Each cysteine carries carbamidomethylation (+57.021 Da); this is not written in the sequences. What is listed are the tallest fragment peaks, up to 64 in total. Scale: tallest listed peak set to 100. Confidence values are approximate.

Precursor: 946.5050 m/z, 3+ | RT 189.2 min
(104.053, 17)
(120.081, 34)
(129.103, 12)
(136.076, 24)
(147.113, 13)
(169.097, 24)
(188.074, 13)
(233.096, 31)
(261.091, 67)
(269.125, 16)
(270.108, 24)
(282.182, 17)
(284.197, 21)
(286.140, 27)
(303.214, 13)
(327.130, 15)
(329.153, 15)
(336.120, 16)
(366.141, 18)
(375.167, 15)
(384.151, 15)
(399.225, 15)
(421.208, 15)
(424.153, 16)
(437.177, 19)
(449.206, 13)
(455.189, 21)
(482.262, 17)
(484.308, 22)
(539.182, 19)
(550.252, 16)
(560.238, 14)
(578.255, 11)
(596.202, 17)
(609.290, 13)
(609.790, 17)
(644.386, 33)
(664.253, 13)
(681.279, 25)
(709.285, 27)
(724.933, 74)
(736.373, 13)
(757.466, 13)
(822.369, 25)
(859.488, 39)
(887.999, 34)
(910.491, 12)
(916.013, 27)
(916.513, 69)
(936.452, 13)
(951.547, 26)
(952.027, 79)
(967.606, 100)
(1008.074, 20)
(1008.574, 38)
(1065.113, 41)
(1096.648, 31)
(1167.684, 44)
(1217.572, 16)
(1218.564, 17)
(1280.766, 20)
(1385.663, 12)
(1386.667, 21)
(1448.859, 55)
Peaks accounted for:
  104.053 Imm-M
  129.103 y(1)-H2O
  136.076 Imm-Y
  147.113 y(1)
  169.097 internal-PA
  233.096 a(2)
  261.091 b(2)
  269.125 internal-GGPG
  270.108 internal-PGN[Deamidated]
  282.182 internal-PAL
  284.197 internal-GIL
  286.140 internal-DGI
  303.214 y(2)
  327.130 internal-GPGN[Deamidated]
  336.120 internal-YDG
  399.225 internal-DGIL
  424.153 b(3)
  449.206 internal-YDGI
  482.262 internal-PALAE
  484.308 y(8) 2+
  539.182 b(4)
  596.202 b(5)
  644.386 y(5)
  709.285 b(6)
  724.933 y(13) 2+
  757.466 y(6)
  822.369 b(7)
  859.488 y(16) 2+
  887.999 y(17) 2+
  916.513 y(18) 2+
  952.027 y(19) 2+
  967.606 y(8)
  1008.574 y(20) 2+
  1065.113 y(21) 2+
  1096.648 y(9)
  1167.684 y(10)
  1217.572 b(12)
  1218.564 b(12) iso1
  1280.766 y(11)
  1448.859 y(13)
Proposed peptide: MEYDGILIAGGPGN[Deamidated]PALAEPLIQNVRK - 99%
Mods: deamidation on N14; Molecular formula: C126H205N33O39S; Precursor error: +4.9 ppm; Cleavages seen: 20 of 26; Neutral mass: 2836.493 Da; Order not fixed by the main ion series: M1-E2, G13-N14, P15-A16, P20-L21, Q23-V25

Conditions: The specimen is from Homo sapiens. Sample details: method: Q Exactive, LC-MS/MS. For digestion, trypsin was used. Fragmentation used: HCD.